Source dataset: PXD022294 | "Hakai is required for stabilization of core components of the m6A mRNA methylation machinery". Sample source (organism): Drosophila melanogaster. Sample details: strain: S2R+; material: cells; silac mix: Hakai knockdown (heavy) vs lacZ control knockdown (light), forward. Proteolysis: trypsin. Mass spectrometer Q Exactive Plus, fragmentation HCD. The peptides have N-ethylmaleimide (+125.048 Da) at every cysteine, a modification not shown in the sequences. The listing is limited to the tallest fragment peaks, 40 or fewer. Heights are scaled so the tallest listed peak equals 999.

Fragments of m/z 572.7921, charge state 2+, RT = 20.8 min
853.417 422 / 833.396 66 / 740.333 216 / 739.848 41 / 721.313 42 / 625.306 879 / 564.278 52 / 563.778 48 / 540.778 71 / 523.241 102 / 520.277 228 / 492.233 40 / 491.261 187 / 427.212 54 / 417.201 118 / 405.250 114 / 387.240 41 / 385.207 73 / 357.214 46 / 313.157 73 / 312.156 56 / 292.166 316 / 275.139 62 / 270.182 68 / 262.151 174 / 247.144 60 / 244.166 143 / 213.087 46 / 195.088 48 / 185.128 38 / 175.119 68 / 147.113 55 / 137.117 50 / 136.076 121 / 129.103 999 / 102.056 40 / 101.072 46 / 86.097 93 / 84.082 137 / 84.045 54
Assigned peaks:
mz,ion
84.045,Imm-E-H2O
84.082,Imm-K-NH3
86.097,Imm-L/I
102.056,Imm-E
136.076,Imm-Y
175.119,y1
213.087,int DP
262.151,y2
275.139,b2-NH3
292.166,b2
313.157,y5++
357.214,int KLD
387.240,b3-H2O
405.250,b3
427.212,y7++
491.261,y8++
520.277,b4
564.278,p-NH3++
625.306,y5
740.333,y6
853.417,y7
Top candidate: YKLDPHESR
Posterior probability: 99%
PTMs: none; Chemical formula: C50H77N15O16; Calculated mass: 1143.5673 Da; Precursor mass error: +2.1 ppm; Explained intensity: 61%; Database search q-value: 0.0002; Protein match: LD21269p (Dmel\CG7182, Q9VSI1); Protein's organism: Drosophila melanogaster; Measured neutral mass: 1143.570 Da; Order taken from the database: P5-E7